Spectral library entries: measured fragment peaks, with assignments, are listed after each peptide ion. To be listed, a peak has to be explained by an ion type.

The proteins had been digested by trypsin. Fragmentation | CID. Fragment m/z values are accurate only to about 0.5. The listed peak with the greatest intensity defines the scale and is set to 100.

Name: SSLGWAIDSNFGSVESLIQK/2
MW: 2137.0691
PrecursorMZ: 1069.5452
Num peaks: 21
388.23 28 y3
584.24 21 b6-H2O
588.26 42 y5
602.20 20 b6
715.32 24 b7
717.29 59 y6
718.31 29 y6 13C
816.30 26 y7
903.42 32 y8
960.42 76 y9
1107.42 46 y10
1178.44 23 b11
1221.48 25 y11
1222.56 24 y11 13C
1308.49 44 y12
1309.53 45 y12 13C
1423.55 99 y13
1424.51 100 y13 13C
1536.59 37 y14
1607.62 42 y15
1608.66 48 y15 13C
Reliability: 0.99

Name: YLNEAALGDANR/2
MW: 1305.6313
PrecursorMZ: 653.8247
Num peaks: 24
249.10 16 a2
277.10 12 b2
360.12 15 y3
391.05 10 b3
475.15 20 y4
502.09 9 b4-H2O
515.80 14 y10++
520.11 10 b4
532.28 100 y5
533.23 44 y5 13C
591.14 15 b5
662.33 9 b6
716.34 50 y7
717.30 27 y7 13C
757.38 10 b7-H2O
758.30 33 b7-NH3
775.34 24 b7
776.35 13 b7 13C
787.34 19 y8
916.25 15 y9
917.28 9 y9 13C
947.45 9 b9
1030.42 17 y10
1031.43 12 y10 13C
Reliability: 0.99